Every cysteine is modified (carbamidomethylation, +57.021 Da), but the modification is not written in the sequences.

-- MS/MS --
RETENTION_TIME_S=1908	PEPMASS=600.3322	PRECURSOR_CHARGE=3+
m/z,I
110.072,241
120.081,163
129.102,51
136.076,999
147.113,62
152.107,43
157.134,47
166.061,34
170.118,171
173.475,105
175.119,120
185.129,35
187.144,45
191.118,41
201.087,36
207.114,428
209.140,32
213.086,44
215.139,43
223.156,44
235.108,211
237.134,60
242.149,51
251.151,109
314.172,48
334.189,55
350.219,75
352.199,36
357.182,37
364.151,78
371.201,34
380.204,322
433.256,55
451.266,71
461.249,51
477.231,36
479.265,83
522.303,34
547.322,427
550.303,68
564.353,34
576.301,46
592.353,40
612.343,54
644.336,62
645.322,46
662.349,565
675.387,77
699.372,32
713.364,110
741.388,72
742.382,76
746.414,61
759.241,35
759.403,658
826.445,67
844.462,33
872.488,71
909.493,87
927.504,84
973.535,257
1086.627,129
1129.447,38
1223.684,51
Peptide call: YAEIVHLTLPDGTK[hydroxyisobutyryl]R - 90%
Modifications: hydroxyisobutyrylation on K14
Precursor error: +6.8 ppm
Explained intensity: 82%
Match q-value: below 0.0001
Residues the ladder does not order: Y1-A2, G12-K14
Marked peaks:
- 175.119: y1
- 547.322: y4
- 662.349: y5
- 759.403: y6
- 380.204: y6²⁺
- 872.488: y7
- 973.535: y8
- 1086.627: y9
- 1223.684: y10
- 612.343: y10²⁺
- 235.108: b2
- 364.151: b3
- 477.231: b4
- 576.301: b5
- 713.364: b6
- 357.182: b6²⁺
- 826.445: b7
- 927.504: b8
- 644.336: y5-H2O
- 645.322: y5-NH3
- 741.388: y6-H2O
- 742.382: y6-NH3
- 371.201: y6-H2O²⁺
- 909.493: b8-H2O
- 207.114: a2
- 187.144: int. LT-CO
- 201.087: int. AE
- 209.140: int. VH-CO
- 213.086: int. PD
- 215.139: int. LT
- 223.156: int. HL-CO
- 237.134: int. VH
- 251.151: int. HL
- 314.172: int. AEI
- 334.189: int. HLT-H2O
- 350.219: int. IVH
- 352.199: int. HLT
- 451.266: int. VHLT
- 479.265: int. EIVH
- 110.072: imm H
- 136.076: imm Y

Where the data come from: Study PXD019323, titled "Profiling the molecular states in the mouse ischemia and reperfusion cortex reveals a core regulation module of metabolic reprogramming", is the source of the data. The biological material was derived from Mus musculus. Digestion of the proteins employed trypsin. Tandem mass spectra were obtained on Q Exactive Plus by means of HCD fragmentation.